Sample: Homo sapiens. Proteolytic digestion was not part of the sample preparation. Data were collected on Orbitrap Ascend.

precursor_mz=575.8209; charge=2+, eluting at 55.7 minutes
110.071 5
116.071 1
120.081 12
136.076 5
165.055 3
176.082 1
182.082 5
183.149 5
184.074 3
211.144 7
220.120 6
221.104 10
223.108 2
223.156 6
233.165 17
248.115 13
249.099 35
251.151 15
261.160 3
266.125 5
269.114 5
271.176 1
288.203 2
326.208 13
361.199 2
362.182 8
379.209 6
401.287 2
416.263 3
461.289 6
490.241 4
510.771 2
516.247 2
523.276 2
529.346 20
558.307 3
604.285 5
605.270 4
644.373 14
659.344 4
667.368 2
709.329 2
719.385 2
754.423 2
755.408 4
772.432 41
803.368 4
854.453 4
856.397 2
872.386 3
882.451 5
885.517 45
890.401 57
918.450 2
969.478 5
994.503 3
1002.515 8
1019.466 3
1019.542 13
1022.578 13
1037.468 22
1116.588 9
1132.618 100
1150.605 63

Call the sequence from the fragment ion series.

Precursor m/z 575.8209, charge 2+, neutral mass 1149.627 Da.

The y ladder begins at 19.018 (water plus a proton) and is read from the C-terminus:
y2 288.203: +269.185 = a gap, perhaps L/I + R
y3 401.287: +113.084 = L/I
y ion 529.346: +128.059 = a gap, perhaps Q, or A + G
y ion 644.373: +115.027 = D
y ion 772.432: +128.059 = Q
y ion 885.517: +113.085 = L/I
y ion 1022.578: +137.061 = H
Going from the last y ion to the whole peptide (MH+): 128.06 = Q

b series, N-terminal end first, starting from the mass of a proton (1.007):
b2 266.125: +265.118 = a gap, perhaps H + Q
b3 379.209: +113.084 = L/I
b ion 1019.542: +640.333 = an unread stretch
From: last b ion; to: whole peptide (MH+ - H2O); difference: 113.08 = L/I

Joining the ladders at b 1019.542 and y 288.203: 156.10 = R

Combined: QHLQD[gap 128.059]LRL. These steps give only the mass of each gap. L = Leu or Ile.

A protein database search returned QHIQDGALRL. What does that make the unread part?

128.059 = GA (calculated 128.059)
Its calculated mass is 1149.625 Da, and the precursor gives 1149.627.

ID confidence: 0.99
Fragment matches: 110.071 [immonium H], 248.115 [b2-H2O], 249.099 [b2-NH3], 266.125 [b2], 271.176 [y2-NH3], 288.203 [y2], 361.199 [b3-H2O], 362.182 [b3-NH3], 379.209 [b3], 401.287 [y3], 490.241 [b4-NH3], 529.346 [y5], 604.285 [b5-H2O], 605.270 [b5-NH3], 644.373 [y6], 754.423 [y7-H2O], 755.408 [y7-NH3], 772.432 [y7], 885.517 [y8], 1002.515 [b9-NH3], 1019.542 [b9], 1022.578 [y9]